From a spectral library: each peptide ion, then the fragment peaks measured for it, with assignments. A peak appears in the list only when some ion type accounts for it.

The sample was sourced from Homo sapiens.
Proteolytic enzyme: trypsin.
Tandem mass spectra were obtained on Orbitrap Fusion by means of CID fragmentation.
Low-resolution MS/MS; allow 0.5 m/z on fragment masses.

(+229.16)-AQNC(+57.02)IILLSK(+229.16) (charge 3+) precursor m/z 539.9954
376.21  3333 = y1
377.21  453 = y1 iso1
463.23  3188 = y2
464.13  237 = y2 iso1
465.27  1709 = b6^2+
521.87  6562 = b7^2+
534.08  4048 = p-H2O^3+
576.38  1981 = y3
577.52  764 = y3 iso1
578.44  10000 = b8^2+
621.77  7446 = b9^2+
689.45  704 = y4
690.53  323 = y4 iso1
802.52  332 = y5
816.46  538 = b5
929.50  551 = b6
Posterior probability: 85%